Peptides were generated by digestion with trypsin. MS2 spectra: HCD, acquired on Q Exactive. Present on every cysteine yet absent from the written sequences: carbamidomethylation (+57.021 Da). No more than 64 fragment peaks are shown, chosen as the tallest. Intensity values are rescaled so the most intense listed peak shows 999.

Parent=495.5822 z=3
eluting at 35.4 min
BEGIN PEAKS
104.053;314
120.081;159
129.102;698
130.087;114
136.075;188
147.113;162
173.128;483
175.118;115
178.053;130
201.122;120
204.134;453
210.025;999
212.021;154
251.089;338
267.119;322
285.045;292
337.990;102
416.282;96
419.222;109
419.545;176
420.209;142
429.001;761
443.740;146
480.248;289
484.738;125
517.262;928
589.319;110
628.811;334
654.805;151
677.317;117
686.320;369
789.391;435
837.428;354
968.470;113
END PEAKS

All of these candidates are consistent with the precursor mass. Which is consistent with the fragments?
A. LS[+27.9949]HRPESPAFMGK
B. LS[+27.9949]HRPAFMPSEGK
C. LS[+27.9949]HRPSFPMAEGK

Pick B, LS[+27.9949]HRPAFMPSEGK. The number of matched b and y ions is 4 for A, 10 for B and 4 for C.

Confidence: 85%
Ions assigned:
147.11  y1 +K
204.13  y2 +G
420.21  y4 +SE
517.26  y5 +P
628.81  y11++
419.55  y11+++
686.32  y12++ +S[+27.9949]
837.43  b7
419.22  b7++
968.47  b8 +M
484.74  b8++
129.10  y1-H2O
130.09  y1-NH3
677.32  y12-H2O++
201.12  a2
104.05  imm(M)
120.08  imm(F)